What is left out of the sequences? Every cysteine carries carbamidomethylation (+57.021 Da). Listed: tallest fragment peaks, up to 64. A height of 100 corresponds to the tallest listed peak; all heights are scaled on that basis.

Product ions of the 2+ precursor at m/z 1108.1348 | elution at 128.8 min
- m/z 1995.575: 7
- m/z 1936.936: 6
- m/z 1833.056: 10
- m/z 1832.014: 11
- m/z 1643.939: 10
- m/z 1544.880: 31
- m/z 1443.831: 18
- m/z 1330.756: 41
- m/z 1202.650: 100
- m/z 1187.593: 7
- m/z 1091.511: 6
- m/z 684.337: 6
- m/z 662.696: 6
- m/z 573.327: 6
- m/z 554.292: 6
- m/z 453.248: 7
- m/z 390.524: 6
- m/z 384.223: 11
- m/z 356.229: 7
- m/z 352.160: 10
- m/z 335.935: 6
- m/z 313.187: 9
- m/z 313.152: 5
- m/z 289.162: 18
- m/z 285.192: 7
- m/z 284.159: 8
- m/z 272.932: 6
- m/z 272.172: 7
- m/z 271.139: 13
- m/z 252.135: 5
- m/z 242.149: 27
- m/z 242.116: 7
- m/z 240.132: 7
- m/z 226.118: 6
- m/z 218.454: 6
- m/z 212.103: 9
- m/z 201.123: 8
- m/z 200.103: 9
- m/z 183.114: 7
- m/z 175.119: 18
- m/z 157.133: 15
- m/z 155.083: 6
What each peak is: 175.119 is y1, 272.172 is y2, 1202.650 is y12, 1330.756 is y13, 1443.831 is y14, 1643.939 is y16, 1832.014 is y18, 242.149 is b3, 313.187 is b4, 384.223 is b5, 1544.880 is b16, 453.248 is b6-H2O, 554.292 is b7-H2O, 157.133 is a2, 285.192 is a4, 356.229 is a5, 155.083 is int(GP), 183.114 is int(TV-H2O), 200.103 is int(GAA), 201.123 is int(TV)
Matches:
#1 AIGAASTVTIKPTFVSAVATGPR (probable, 90%)
Modifications: none
Chemical formula: C99H167N27O30
Theoretical neutral mass: 2214.2372 Da
Error: +8.0 ppm
Cleavages seen: 10 of 22
Termini: one end was not made by the enzyme
Order not fixed by the main ion series: A1-G3, S6-T7, V8-T9, P12-S16, A17-G21

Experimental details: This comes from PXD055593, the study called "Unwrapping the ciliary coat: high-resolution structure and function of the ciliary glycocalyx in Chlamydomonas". Material from Chlamydomonas reinhardtii was analysed. Sample conditions: strain: M32; genotype: wild type; material: isolated cilia. The enzyme used for digestion was trypsin. Spectra were acquired by HCD fragmentation; the instrument was Q Exactive HF.